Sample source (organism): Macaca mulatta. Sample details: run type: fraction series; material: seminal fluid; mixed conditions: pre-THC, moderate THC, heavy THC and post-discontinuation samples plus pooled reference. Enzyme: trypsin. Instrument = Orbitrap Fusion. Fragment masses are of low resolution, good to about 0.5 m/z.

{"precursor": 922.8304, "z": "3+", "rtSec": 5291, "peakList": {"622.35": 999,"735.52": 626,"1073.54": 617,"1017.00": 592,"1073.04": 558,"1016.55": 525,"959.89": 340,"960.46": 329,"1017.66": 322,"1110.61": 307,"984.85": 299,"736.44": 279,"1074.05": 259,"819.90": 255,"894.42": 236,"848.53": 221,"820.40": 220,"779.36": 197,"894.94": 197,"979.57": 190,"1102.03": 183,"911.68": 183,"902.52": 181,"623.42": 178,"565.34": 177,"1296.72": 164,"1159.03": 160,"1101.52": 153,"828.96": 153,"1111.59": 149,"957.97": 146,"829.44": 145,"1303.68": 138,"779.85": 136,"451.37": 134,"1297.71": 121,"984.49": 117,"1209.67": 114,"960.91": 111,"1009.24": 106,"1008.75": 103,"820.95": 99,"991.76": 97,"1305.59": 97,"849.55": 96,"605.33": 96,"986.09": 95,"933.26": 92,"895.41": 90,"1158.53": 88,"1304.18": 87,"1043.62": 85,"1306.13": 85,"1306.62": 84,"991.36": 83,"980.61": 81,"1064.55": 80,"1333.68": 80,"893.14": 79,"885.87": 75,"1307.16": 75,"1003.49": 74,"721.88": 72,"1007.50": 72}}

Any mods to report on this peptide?
Yes. Present: a TMTpro tag on the N-terminus and a TMTpro tag on K19.

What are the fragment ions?
| m/z | ion |
|---|---|
| 451.37 | y(1) |
| 565.34 | y(2) |
| 622.35 | y(3) |
| 735.52 | y(4) |
| 848.53 | y(5) |
| 979.57 | y(6) |
| 1110.61 | y(7) |
| 1209.67 | y(8) |
| 1296.72 | y(9) |
| 1333.68 | b(9) |
| 779.36 | b(11)^2+ |
| 828.96 | b(12)^2+ |
| 894.42 | b(13)^2+ |
| 959.89 | b(14)^2+ |
| 1017.00 | b(15)^2+ |
| 1073.54 | b(16)^2+ |
| 1102.03 | b(17)^2+ |
| 1158.53 | b(18)^2+ |
| 902.52 | b(5)-H2O |
| 819.90 | b(12)-H2O^2+ |
| 1007.50 | b(15)-H2O^2+ |
| 605.33 | y(3)-NH3 or y(8)^2+ |
| 623.42 | y(3) isotope |
| 736.44 | y(4) isotope |
| 849.55 | y(5) isotope |
| 980.61 | y(6) isotope |
| 1111.59 | y(7) isotope |
| 1297.71 | y(9) isotope |

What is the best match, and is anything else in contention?
  [TMTpro]-QTWTVQNNGHSVMMLLGNK[TMTpro] 99%